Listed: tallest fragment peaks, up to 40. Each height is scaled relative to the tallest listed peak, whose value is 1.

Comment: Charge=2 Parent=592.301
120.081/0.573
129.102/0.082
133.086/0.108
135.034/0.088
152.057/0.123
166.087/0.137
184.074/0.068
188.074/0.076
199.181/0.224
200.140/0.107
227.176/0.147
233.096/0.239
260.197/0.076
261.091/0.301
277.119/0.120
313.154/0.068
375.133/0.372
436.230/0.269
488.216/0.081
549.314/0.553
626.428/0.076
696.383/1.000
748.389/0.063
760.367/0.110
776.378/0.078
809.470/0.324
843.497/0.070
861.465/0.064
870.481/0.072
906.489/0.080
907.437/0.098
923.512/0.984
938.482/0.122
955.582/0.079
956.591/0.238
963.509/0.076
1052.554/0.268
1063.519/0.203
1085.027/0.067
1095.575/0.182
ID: MENLFINRF (prob. 99%)
PTMs: none
Intensity explained: 64%
Protein: Polyunsaturated fatty acid 5-lipoxygenase (ALOX5, P09917)
Position in protein: 186-194
Neutral mass: 1182.587 Da
What each peak is: 166.087 y(1) | 436.230 y(3) | 549.314 y(4) | 696.383 y(5) | 809.470 y(6) | 923.512 y(7) | 1052.554 y(8) | 261.091 b(2) | 375.133 b(3) | 488.216 b(4) | 906.489 y(7)-NH3 | 233.096 a(2) | 120.081 Imm-F

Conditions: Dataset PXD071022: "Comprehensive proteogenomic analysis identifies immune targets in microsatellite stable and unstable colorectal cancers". Species of origin: Homo sapiens. Sample details: material: primary tumor tissue (colon); clinical group: colorectal adenocarcinoma; extract: HLA class I peptides (W6/32 immunoprecipitation). No enzymatic digestion preceded the measurement of these peptides. Data acquired on Orbitrap Ascend.